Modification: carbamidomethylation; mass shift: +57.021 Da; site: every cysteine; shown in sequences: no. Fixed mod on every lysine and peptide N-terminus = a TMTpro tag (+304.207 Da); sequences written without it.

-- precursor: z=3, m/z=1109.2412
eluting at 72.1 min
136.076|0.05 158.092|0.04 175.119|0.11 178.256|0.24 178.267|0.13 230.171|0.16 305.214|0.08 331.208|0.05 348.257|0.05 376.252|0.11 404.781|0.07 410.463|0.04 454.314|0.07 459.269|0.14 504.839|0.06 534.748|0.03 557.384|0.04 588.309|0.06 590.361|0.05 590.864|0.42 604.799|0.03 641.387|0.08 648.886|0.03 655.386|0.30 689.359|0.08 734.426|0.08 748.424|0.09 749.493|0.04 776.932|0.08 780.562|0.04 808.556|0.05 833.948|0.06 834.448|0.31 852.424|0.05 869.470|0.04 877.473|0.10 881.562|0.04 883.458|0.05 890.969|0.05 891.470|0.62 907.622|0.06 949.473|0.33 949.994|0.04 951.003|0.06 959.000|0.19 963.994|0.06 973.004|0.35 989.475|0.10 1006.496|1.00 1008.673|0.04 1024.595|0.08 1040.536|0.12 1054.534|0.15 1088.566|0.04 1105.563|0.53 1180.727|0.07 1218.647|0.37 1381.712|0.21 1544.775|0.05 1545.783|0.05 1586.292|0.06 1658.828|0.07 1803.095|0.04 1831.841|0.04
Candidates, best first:
* AKVTGDEWGDNYYLVGPYTEQGVR (prob. 0.99)
Elemental formula: C138[13C]14H227N33[15N]4O46 | Calculated monoisotopic mass: 3324.6912 Da | Precursor mass error: +3.2 ppm | Bond coverage: 21 of 23 | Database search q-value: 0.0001 | Taxon: Mus musculus | Observed mass: 3324.702 Da | Order not shown by the fragments: G5-D6, G22-V23
Fragment matches:
136.076  imm(Y)
158.092  y1-NH3
175.119  y1
305.214  whole tag
331.208  y3
348.257  a1
376.252  b1
404.781  b2^2+
454.314  b3^2+
459.269  y4
504.839  b4^2+
588.309  y5
590.864  b6^2+
655.386  b7^2+
689.359  y6
748.424  b8^2+
776.932  b9^2+
780.562  a2
808.556  b2
834.448  b10^2+
852.424  y7
891.470  b11^2+
907.622  b3
949.473  y8
963.994  b12-H2O^2+
973.004  b12^2+
989.475  y9-NH3
1006.496  y9
1008.673  b4
1054.534  b13^2+
1105.563  y10
1180.727  b6
1218.647  y11
1381.712  y12
1544.775  y13
1545.783  y13 13C
1658.828  y14

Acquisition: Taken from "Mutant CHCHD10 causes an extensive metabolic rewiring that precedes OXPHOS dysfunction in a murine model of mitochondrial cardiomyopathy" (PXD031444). The sample is from Mus musculus. The sample was digested using trypsin. Instrument used: Orbitrap Fusion Lumos. Fragmentation used: HCD.